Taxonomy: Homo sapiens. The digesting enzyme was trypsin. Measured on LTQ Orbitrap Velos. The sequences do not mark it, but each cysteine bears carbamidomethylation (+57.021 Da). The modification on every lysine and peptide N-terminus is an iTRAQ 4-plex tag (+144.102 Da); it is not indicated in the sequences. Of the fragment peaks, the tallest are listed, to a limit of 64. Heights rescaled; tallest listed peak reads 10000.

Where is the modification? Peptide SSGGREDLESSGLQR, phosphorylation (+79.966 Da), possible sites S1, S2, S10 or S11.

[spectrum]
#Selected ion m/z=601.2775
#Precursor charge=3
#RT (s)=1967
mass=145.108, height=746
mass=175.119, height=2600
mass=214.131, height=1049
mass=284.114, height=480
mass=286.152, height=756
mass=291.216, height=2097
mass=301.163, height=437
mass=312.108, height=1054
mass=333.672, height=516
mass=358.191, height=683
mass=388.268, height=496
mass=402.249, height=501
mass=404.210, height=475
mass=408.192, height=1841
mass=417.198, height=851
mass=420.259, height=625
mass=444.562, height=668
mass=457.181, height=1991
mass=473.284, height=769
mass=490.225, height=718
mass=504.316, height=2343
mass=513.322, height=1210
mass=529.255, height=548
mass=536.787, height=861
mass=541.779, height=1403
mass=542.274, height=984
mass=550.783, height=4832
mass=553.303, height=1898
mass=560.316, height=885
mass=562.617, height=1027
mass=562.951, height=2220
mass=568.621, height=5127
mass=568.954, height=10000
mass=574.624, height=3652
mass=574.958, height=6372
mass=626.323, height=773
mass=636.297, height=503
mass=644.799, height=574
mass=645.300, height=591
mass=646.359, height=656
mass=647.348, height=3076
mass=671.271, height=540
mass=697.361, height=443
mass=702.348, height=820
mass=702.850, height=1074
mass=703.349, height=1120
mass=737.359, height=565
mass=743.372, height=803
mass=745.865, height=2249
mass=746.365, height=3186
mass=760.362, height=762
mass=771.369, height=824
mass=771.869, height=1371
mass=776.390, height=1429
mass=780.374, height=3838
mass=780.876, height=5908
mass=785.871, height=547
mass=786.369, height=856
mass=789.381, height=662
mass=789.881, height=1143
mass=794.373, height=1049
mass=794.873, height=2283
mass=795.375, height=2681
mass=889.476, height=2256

Looking at b1 at 312.108 and y14++ at 745.865, the match is with S1, not with S2. y6 at 647.348, y14++ at 745.865 and y8 at 889.476 can be matched with the modification on S1, but not with it on S10. Take y6 at 647.348, y14++ at 745.865 and y8 at 889.476: this evidence fits S1 and not S11. The modification is assigned to S1: S[Phospho]SGGREDLESSGLQR.

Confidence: 0.95
Peaks accounted for: 145.108 (whole tag) | 175.119 (y1) | 284.114 (a1) | 286.152 (y2-NH3) | 301.163 (b2-H3PO4) | 312.108 (b1) | 408.192 (b7-H3PO4++) | 417.198 (LESS internal) | 457.181 (b7++) | 473.284 (y4) | 529.255 (b9-H3PO4++) | 560.316 (y5) | 568.621 (prec-H3PO4+++) | 568.954 (prec-H3PO4+++ iso1) | 644.799 (b12-H3PO4++) | 645.300 (b12-H3PO4++ iso1) | 647.348 (y6) | 702.348 (y13++) | 702.850 (y13++ iso1) | 703.349 (y13++ iso2) | 745.865 (y14++) | 746.365 (y14++ iso1) | 776.390 (y7) | 889.476 (y8)